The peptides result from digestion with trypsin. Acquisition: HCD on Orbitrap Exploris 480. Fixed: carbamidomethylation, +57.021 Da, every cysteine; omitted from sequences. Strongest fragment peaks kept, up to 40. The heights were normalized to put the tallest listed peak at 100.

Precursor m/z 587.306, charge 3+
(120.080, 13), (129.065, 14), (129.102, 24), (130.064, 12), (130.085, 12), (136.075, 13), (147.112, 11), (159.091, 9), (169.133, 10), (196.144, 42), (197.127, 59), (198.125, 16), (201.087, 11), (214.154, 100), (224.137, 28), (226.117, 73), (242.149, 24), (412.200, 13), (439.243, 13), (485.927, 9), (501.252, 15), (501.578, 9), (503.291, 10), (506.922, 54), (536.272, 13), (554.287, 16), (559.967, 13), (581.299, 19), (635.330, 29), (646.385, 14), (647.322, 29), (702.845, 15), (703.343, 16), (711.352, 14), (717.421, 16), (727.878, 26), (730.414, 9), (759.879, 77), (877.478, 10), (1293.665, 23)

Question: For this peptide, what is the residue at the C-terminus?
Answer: Lysine, written K.

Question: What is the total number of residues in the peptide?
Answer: Residue count: 14.

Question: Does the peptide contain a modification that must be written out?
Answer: Yes, the peptide bears oxidation on M12.

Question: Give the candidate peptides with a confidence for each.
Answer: QLPQWTENKVEM[Oxidation]IK [near certain]

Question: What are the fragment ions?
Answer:
| m/z | ion |
|---|---|
| 147.11 | y1 |
| 536.27 | y4 |
| 877.48 | y7 |
| 439.24 | y7²⁺ |
| 554.29 | y9²⁺ |
| 647.32 | y10²⁺ |
| 711.35 | y11²⁺ |
| 759.88 | y12²⁺ |
| 506.92 | y12³⁺ |
| 242.15 | b2 |
| 129.10 | y1-H2O |
| 130.09 | y1-NH3 |
| 702.85 | y11-NH3²⁺ |
| 727.88 | y12-CH4SO²⁺ |
| 224.14 | b2-H2O |
| 635.33 | b5-H2O |
| 214.15 | a2 |
| 581.30 | p-H2O³⁺ |
| 198.13 | internal PQ-CO |
| 226.12 | internal PQ |
| 159.09 | imm W |
| 703.34 | y11-NH3²⁺ iso1 |